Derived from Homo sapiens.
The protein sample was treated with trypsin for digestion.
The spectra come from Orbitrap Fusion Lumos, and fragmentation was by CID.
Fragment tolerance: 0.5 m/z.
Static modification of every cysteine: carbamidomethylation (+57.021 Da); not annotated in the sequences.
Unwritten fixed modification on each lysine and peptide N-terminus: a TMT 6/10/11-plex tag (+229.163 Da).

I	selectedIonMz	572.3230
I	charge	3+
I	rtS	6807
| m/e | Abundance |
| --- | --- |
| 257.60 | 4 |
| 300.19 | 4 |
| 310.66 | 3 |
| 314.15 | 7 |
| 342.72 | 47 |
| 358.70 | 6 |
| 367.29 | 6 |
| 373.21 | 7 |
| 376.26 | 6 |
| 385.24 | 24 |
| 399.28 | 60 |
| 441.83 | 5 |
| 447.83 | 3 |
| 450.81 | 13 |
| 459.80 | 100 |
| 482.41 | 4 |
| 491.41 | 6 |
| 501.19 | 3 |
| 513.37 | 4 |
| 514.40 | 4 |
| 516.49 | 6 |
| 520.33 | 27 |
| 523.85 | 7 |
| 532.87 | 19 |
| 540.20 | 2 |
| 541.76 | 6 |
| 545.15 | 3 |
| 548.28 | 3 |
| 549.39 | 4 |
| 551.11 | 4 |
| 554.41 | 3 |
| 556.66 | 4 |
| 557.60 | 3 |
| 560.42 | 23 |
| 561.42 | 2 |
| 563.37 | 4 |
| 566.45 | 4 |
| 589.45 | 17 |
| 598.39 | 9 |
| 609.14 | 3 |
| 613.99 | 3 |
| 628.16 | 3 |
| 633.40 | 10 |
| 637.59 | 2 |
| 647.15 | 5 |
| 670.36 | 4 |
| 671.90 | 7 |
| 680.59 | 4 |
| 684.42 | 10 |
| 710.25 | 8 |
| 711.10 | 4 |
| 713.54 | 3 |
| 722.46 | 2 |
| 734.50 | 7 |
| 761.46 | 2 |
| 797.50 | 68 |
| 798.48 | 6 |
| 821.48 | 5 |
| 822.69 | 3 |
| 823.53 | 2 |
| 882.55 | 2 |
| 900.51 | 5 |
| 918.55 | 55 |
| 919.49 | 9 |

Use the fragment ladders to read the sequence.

For the precursor at m/z 572.3230 in charge state 3+, the neutral mass is 1713.947 Da.

Here is the y series, read from the C-terminus and starting from water plus a proton (19.018):
y? 373.21: +354.19 = a stretch of undetermined residues
y? 520.33: +147.12 = F
y? 633.40: +113.07 = L/I
y? 734.50: +101.10 = T
y? 821.48: +86.98 = S
y? 918.55: +97.07 = P
Delta (MH+ - last y): 796.40 = a stretch of undetermined residues

From the N-terminus, the b series, with one proton (1.007) as its origin:
b1 367.29: +366.28 = H with the terminal +229.16
b2 514.40: +147.11 = perhaps F, or M(+15.99)
b4 684.42: +170.02 = a gap that may be A + V, or G + L/I (this step gives no order)
b5 797.50: +113.08 = L/I

From these steps alone: H[147.11][170.02]LPSTLF[354.19]. Leu and Ile weigh the same, so both are written L.

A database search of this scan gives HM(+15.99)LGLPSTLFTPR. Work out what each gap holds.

The gap of 147.11 is M(+15.99), calculated 147.035.
The gap of 170.02 is LG, calculated 170.106.
The gap of 354.19 is TPR, calculated 354.202.
Peptide mass: 1713.944 Da (calculated).

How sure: 0.99
Fragment annotation: 459.80 -> y8++, 797.50 -> b5, 399.28 -> b5++, 918.55 -> y8, 342.72 -> b4++, 520.33 -> y4, 532.87 -> b8-H2O++, 589.45 -> b9-H2O++, 450.81 -> y8-H2O++, 633.40 -> y5, 684.42 -> b4, 598.39 -> b9++, 919.49 -> y8 isotope, 671.90 -> b10++, 373.21 -> y3, 734.50 -> y6, 798.48 -> b5 isotope, 491.41 -> b7++, 367.29 -> b1, 821.48 -> y7, 514.40 -> b2, 447.83 -> b6++, 722.46 -> b11++